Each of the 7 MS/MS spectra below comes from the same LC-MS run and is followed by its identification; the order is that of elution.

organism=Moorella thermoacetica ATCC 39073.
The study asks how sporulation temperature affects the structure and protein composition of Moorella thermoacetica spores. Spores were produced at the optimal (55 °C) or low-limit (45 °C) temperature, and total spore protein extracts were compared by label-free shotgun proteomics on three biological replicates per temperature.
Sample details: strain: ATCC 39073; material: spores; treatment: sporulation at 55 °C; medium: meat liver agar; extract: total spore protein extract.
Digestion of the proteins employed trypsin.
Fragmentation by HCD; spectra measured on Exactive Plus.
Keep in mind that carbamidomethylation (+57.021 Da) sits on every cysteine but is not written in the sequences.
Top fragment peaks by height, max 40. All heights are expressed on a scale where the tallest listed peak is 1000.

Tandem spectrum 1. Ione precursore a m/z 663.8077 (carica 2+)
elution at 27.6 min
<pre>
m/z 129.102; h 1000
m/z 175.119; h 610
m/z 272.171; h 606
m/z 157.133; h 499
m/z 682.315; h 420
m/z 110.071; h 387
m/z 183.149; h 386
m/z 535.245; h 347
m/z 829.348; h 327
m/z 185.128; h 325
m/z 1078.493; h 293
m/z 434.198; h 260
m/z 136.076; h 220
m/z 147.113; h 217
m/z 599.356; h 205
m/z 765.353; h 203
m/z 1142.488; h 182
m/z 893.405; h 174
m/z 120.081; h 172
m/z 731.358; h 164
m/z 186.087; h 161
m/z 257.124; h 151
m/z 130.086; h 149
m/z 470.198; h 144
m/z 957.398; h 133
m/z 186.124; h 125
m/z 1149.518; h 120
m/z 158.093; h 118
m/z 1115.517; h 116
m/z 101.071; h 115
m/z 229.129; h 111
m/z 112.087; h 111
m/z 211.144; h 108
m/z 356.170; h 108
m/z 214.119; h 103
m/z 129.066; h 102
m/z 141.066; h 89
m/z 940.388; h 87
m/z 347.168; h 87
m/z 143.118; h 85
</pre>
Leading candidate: IAGGAQM[Oxidation]FTSGDR
P(correct): 0.99
Fragment ions: imm(Q) = 101.071; imm(R-NH3) = 112.087; imm(F) = 120.081; int. AG = 129.066; a2 = 157.133; y1-NH3 = 158.093; y1 = 175.119; b2 = 185.128; int. AGG = 186.087; int. GAQ = 257.124; y3 = 347.168; y4 = 434.198; y8-H2O^2 = 470.198; y5 = 535.245; y6 = 682.315; y7-CH4SO = 765.353; y7 = 829.348; y8-CH4SO = 893.405; y8-NH3 = 940.388; y8 = 957.398; y11-CH4SO = 1078.493; y11 = 1142.488; y12-CH4SO = 1149.518

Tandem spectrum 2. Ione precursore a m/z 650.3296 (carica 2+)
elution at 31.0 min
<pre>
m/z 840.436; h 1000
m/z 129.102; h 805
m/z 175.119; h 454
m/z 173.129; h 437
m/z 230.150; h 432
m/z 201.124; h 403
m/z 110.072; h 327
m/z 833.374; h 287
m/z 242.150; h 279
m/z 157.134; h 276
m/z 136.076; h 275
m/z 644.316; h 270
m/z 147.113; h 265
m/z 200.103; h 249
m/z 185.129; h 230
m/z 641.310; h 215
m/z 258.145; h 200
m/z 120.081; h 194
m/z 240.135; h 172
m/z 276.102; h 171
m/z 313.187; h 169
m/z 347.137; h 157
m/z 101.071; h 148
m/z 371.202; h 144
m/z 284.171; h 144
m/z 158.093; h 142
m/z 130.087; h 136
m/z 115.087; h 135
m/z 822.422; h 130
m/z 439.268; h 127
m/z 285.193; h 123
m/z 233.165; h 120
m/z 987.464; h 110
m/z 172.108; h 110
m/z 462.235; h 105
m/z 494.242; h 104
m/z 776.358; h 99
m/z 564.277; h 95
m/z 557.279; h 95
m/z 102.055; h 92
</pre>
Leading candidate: LAGAM[Oxidation]PVSWSHK
P(correct): 0.99
Fragment ions: imm(H) = 110.072; y1-H2O = 129.102; y1-NH3 = 130.087; y1 = 147.113; a2 = 157.134; b2 = 185.129; int. AGA = 200.103; b3 = 242.150; int. GAM[Oxidation] = 276.102; y2 = 284.171; a4 = 285.193; b4 = 313.187; int. AGAM[Oxidation] = 347.137; y3 = 371.202; y8^2 = 494.242; b6 = 557.279; y5 = 644.316; y7-H2O = 822.422; y7 = 840.436; y8 = 987.464

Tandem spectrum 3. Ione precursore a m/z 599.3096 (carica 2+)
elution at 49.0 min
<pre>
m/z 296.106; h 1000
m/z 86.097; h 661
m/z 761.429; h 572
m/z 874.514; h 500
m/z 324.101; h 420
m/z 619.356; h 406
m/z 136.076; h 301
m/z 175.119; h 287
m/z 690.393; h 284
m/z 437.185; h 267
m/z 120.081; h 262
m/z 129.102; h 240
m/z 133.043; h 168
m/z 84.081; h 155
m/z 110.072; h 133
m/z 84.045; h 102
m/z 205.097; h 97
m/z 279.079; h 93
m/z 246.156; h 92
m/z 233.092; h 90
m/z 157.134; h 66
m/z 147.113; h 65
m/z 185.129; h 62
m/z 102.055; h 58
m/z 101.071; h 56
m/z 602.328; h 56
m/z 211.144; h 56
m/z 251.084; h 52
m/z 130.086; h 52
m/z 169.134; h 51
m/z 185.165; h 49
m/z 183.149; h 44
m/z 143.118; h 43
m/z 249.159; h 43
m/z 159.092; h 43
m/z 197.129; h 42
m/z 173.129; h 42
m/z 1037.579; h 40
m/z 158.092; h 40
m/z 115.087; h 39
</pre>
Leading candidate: CYLAAPLYAR
P(correct): 0.99
Fragment ions: imm(L/I) = 86.097; a1 = 133.043; imm(Y) = 136.076; int. LA-CO = 157.134; y1-NH3 = 158.092; y1 = 175.119; int. PL-CO = 183.149; int. LA = 185.129; int. PL = 211.144; y2 = 246.156; a2 = 296.106; b2 = 324.101; b3 = 437.185; y5-NH3 = 602.328; y5 = 619.356; y6 = 690.393; y7 = 761.429; y8 = 874.514; y9 = 1037.579

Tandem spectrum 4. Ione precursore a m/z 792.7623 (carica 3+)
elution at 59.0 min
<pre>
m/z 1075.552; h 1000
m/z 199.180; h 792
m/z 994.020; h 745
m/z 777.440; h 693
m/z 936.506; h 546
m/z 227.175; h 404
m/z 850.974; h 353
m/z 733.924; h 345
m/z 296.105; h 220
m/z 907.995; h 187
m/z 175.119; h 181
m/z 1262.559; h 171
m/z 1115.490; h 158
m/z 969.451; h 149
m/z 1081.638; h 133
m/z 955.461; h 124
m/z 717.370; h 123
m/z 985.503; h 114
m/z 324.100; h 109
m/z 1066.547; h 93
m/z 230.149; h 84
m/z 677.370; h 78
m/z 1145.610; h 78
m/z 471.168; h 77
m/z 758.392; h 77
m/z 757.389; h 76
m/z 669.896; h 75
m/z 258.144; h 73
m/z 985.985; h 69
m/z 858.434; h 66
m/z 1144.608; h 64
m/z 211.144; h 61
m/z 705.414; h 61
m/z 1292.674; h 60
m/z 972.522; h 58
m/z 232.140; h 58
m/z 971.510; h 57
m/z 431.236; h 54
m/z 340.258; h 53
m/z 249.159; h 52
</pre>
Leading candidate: LIYDGNFSGATRPGPGVTTALLR
P(correct): 0.99
Fragment ions: y1 = 175.119; a2 = 199.180; b2 = 227.175; int. GVT = 258.144; y13^2 = 669.896; y14^2 = 705.414; y21^3 = 717.370; y15^2 = 733.924; y16^2 = 777.440; y17^2 = 850.974; y18^2 = 907.995; y19^2 = 936.506; y20-NH3^2 = 985.503; y20^2 = 994.020; y21-H2O^2 = 1066.547; y21^2 = 1075.552; y11 = 1081.638

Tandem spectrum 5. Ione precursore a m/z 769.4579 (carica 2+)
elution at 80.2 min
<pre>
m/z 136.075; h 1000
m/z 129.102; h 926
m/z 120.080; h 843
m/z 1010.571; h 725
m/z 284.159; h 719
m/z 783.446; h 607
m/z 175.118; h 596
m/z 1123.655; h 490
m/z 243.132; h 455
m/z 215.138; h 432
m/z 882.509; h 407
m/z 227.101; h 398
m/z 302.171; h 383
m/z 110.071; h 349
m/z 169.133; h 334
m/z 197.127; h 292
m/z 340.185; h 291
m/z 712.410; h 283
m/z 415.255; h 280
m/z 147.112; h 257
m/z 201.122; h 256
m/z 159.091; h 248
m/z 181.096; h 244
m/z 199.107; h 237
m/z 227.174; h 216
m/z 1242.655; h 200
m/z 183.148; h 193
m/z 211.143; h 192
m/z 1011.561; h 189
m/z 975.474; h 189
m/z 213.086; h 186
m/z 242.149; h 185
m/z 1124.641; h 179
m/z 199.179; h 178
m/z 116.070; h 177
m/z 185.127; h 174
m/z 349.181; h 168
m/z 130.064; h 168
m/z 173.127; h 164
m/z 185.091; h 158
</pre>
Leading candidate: STLLLQVAHLLSSR
P(correct): 0.99
Fragment ions: imm(H) = 110.071; y1 = 175.118; b3-H2O = 284.159; b3 = 302.171; y3 = 349.181; b4 = 415.255; y6 = 712.410; y7 = 783.446; y8 = 882.509; y9 = 1010.571; y10 = 1123.655

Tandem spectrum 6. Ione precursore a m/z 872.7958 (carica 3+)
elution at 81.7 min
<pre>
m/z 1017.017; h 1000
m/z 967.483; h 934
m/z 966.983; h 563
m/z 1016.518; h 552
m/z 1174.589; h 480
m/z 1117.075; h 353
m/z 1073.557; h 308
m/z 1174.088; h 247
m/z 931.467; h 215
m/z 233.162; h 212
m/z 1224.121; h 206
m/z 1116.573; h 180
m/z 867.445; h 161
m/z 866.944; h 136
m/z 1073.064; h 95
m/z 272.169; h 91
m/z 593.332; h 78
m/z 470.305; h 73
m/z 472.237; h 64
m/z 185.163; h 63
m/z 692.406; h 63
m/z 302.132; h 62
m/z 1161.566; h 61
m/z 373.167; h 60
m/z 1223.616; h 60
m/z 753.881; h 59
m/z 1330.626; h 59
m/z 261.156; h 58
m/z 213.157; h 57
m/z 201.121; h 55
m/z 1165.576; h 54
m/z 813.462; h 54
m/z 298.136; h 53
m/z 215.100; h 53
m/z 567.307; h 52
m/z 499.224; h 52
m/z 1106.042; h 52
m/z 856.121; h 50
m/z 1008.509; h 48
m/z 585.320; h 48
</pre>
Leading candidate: GIVDSLVAENLSAYLEENPTIGRR
P(correct): 0.90
Fragment ions: int. VDS = 302.132; b5 = 472.237; b6-H2O = 567.307; b6 = 585.320; y7 = 813.462; y15^2 = 866.944; y15^2 iso1 = 867.445; y16^2 = 931.467; y17^2 = 966.983; y17^2 iso1 = 967.483; y18^2 = 1016.518; y18^2 iso1 = 1017.017; y19^2 = 1073.064; y20^2 = 1116.573; y20^2 iso1 = 1117.075; y21-NH3^2 = 1165.576; y21^2 = 1174.088; y21^2 iso1 = 1174.589; y22^2 = 1223.616

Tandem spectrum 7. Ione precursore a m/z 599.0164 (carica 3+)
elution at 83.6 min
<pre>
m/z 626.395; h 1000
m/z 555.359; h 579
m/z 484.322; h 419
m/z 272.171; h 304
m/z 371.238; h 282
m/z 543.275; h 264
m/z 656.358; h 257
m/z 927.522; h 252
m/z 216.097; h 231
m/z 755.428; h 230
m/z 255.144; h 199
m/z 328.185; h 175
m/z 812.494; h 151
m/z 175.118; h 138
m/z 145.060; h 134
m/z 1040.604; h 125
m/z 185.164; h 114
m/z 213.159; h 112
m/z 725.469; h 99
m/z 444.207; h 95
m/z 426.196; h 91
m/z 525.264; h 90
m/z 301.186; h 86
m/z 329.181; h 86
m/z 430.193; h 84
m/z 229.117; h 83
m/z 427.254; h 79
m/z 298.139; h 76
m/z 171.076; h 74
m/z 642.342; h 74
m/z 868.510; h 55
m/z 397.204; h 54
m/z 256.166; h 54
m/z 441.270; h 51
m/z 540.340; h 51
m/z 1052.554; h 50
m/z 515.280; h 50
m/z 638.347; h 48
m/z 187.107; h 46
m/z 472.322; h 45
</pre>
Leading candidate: SGAIDVIVIDSVAALVPR
P(correct): 0.99
Fragment ions: b2 = 145.060; y1 = 175.118; int. VI-CO = 185.164; int. SV = 187.107; int. VI = 213.159; b3 = 216.097; int. ID = 229.117; y2-NH3 = 255.144; int. AAL = 256.166; y2 = 272.171; a4 = 301.186; int. IDV = 328.185; b4 = 329.181; y3 = 371.238; b5-H2O = 426.196; int. DVIV = 427.254; int. IDVI = 441.270; b5 = 444.207; y4 = 484.322; a6 = 515.280; b6-H2O = 525.264; b6 = 543.275; y5 = 555.359; y6 = 626.395; b7-H2O = 638.347; b7 = 656.358; y7 = 725.469; b8 = 755.428; y8 = 812.494; b9 = 868.510; y9 = 927.522; y10 = 1040.604; b11-H2O = 1052.554